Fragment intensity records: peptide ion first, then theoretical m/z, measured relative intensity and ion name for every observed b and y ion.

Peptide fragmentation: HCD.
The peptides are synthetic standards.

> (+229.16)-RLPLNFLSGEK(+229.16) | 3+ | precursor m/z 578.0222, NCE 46
-----
1356.784 (I=10) [b10]
1346.788 (I=10) [y10]
1083.688 (I=20) [b7]
1023.567 (I=20) [y7]
970.604 (I=80) [b6]
909.524 (I=70) [y6]
823.535 (I=570) [b5]
762.456 (I=210) [y5]
709.492 (I=130) [b4]
649.372 (I=1000) [y4]
596.408 (I=50) [b3]
585.863 (I=20) [b8 2+]
562.340 (I=440) [y3]
542.347 (I=50) [b7 2+]
505.318 (I=170) [y2]
499.355 (I=80) [b2]
485.805 (I=140) [b6 2+]
412.271 (I=850) [b5 2+]
386.271 (I=370) [b1]
376.276 (I=550) [y1]
355.250 (I=160) [b4 2+]
325.190 (I=160) [y4 2+]
298.708 (I=150) [b3 2+]
250.181 (I=50) [b2 2+]
193.639 (I=260) [b1 2+]
-----

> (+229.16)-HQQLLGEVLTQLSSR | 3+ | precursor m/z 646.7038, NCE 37
-----
1315.758 (I=20) [y12]
1202.674 (I=100) [y11]
1134.647 (I=30) [b8]
1089.590 (I=330) [y10]
1035.578 (I=120) [b7]
1032.568 (I=50) [y9]
906.536 (I=50) [b6]
903.526 (I=140) [y8]
849.514 (I=70) [b5]
804.457 (I=350) [y7]
786.441 (I=30) [y14 2+]
736.430 (I=190) [b4]
691.373 (I=380) [y6]
623.346 (I=270) [b3]
590.326 (I=120) [y5]
567.827 (I=30) [b8 2+]
518.293 (I=250) [b7 2+]
495.288 (I=200) [b2]
462.267 (I=110) [y4]
453.772 (I=170) [b6 2+]
425.261 (I=110) [b5 2+]
368.719 (I=530) [b4 2+]
367.229 (I=140) [b1]
349.183 (I=90) [y3]
312.177 (I=1000) [b3 2+]
262.151 (I=30) [y2]
248.147 (I=70) [b2 2+]
175.119 (I=50) [y1]
-----

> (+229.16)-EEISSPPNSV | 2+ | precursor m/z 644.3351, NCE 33
-----
1083.552 (I=50) [b8]
872.456 (I=30) [b6]
775.404 (I=1000) [b5]
688.371 (I=420) [b4]
601.339 (I=230) [b3]
600.299 (I=40) [y6]
513.267 (I=630) [y5]
488.255 (I=210) [b2]
416.214 (I=130) [y4]
359.213 (I=30) [b1]
205.118 (I=100) [y2]
118.086 (I=20) [y1]
-----

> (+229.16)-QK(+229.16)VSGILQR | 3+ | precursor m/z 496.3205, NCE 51
-----
958.609 (I=50) [b5]
901.587 (I=30) [b4]
772.468 (I=130) [y7]
715.487 (I=60) [b2]
673.399 (I=200) [y6]
586.367 (I=130) [y5]
529.346 (I=80) [y4]
479.808 (I=500) [b5 2+]
451.297 (I=500) [b4 2+]
416.262 (I=100) [y3]
407.781 (I=190) [b3 2+]
358.229 (I=410) [b1]
303.178 (I=120) [y2]
175.119 (I=1000) [y1]
-----

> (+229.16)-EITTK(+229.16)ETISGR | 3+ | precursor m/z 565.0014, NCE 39
-----
759.943 (I=571) [b10 2+]
731.432 (I=286) [b9 2+]
687.916 (I=428) [b8 2+]
667.896 (I=571) [y10 2+]
662.347 (I=143) [y6]
631.374 (I=1000) [b7 2+]
611.354 (I=428) [y9 2+]
580.850 (I=714) [b6 2+]
573.345 (I=143) [b3]
560.830 (I=143) [y8 2+]
533.304 (I=428) [y5]
516.329 (I=286) [b5 2+]
472.297 (I=286) [b2]
359.213 (I=571) [b1]
175.119 (I=571) [y1]
-----

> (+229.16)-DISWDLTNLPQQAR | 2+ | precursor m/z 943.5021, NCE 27
-----
1541.807 (I=121) [y13]
1428.723 (I=212) [y12]
1341.691 (I=121) [y11]
1287.678 (I=424) [b9]
1174.594 (I=182) [b8]
1155.612 (I=212) [y10]
1060.551 (I=91) [b7]
1040.585 (I=818) [y9]
959.504 (I=242) [b6]
927.501 (I=273) [y8]
846.419 (I=1000) [b5]
826.453 (I=121) [y7]
731.393 (I=151) [b4]
712.410 (I=182) [y6]
599.326 (I=636) [y5]
545.313 (I=273) [b3]
458.281 (I=545) [b2]
345.197 (I=576) [b1]
246.156 (I=61) [y2]
175.119 (I=182) [y1]
-----

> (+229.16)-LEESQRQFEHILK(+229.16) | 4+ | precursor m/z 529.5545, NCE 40
-----
1376.701 (I=40) [b9]
886.978 (I=20) [y12 2+]
816.430 (I=30) [b5]
757.383 (I=240) [b10 2+]
739.503 (I=20) [y4]
714.420 (I=20) [y9 2+]
688.854 (I=960) [b9 2+]
688.371 (I=50) [b4]
624.333 (I=180) [b8 2+]
602.444 (I=200) [y3]
601.339 (I=90) [b3]
550.799 (I=130) [b7 2+]
505.258 (I=100) [b10 3+]
489.360 (I=1000) [y2]
486.769 (I=100) [b6 2+]
472.297 (I=100) [b2]
376.276 (I=600) [y1]
370.255 (I=20) [y4 2+]
343.254 (I=80) [b1]
-----

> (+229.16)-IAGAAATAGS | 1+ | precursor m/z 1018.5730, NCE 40
-----
785.472 (I=60) [b7]
684.424 (I=230) [b6]
613.387 (I=590) [b5]
542.350 (I=970) [b4]
471.313 (I=970) [b3]
414.291 (I=570) [b2]
343.254 (I=1000) [b1]
234.108 (I=10) [y3]
163.071 (I=20) [y2]
-----

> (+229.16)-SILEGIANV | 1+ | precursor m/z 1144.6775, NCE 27
-----
1027.599 (I=360) [b8]
913.556 (I=680) [b7]
842.518 (I=1000) [b6]
828.483 (I=20) [y8]
729.434 (I=460) [b5]
715.398 (I=40) [y7]
672.413 (I=690) [b4]
602.314 (I=10) [y6]
543.370 (I=350) [b3]
430.286 (I=270) [b2]
317.202 (I=80) [b1]
303.166 (I=10) [y3]
-----

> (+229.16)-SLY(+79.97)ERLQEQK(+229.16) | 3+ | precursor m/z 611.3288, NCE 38
-----
874.520 (I=330) [y5]
761.435 (I=450) [y4]
758.392 (I=300) [y9 2+]
728.855 (I=270) [b9 2+]
701.850 (I=130) [y8 2+]
673.316 (I=510) [b3]
664.826 (I=290) [b8 2+]
633.377 (I=830) [y3]
600.305 (I=340) [b7 2+]
580.335 (I=160) [y7 2+]
536.276 (I=110) [b6 2+]
515.814 (I=470) [y6 2+]
504.334 (I=1000) [y2]
479.733 (I=660) [b5 2+]
430.286 (I=470) [b2]
376.276 (I=910) [y1]
317.202 (I=400) [b1]
252.671 (I=50) [y2 2+]
-----

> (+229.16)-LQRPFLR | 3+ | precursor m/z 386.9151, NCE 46
-----
688.425 (I=30) [y5]
532.324 (I=470) [y4]
471.313 (I=220) [b2]
436.271 (I=80) [b5 2+]
435.271 (I=270) [y3]
408.746 (I=20) [y6 2+]
362.737 (I=30) [b4 2+]
343.254 (I=520) [b1]
314.211 (I=80) [b3 2+]
288.203 (I=200) [y2]
266.666 (I=40) [y4 2+]
218.139 (I=90) [y3 2+]
175.119 (I=1000) [y1]
-----